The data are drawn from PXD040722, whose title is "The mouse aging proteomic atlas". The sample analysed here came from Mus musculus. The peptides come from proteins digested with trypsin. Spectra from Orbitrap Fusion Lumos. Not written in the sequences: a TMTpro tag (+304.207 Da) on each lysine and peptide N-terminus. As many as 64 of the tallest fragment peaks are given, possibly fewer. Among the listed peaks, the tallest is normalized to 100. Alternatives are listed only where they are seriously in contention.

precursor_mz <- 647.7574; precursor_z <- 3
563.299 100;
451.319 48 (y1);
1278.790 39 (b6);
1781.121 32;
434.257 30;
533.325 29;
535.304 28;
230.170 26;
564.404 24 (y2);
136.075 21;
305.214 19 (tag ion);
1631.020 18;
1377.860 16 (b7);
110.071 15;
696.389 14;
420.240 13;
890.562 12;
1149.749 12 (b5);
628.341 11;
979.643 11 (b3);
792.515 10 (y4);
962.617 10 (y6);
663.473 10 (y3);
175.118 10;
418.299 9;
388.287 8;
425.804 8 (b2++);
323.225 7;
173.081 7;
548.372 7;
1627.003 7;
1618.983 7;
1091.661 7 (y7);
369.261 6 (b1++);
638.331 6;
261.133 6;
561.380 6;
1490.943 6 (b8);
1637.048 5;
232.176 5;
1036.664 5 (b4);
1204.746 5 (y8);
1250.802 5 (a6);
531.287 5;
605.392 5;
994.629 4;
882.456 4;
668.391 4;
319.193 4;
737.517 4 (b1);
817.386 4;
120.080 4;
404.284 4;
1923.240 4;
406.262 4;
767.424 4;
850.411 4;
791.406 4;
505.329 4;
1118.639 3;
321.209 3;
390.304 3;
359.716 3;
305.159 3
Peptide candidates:
1) KIEGLEVLK 0.99
Modified residues: only the fixed ones; Mass error: +0.6 ppm; Intensity explained: 32%; Protein: Protein phosphatase 1 regulatory subunit 7 (Ppp1r7, Q3UM45); Species: Mus musculus; Neutral mass: 1940.250 Da; Termini: one end was not made by the enzyme; Order not fixed by the main ion series: none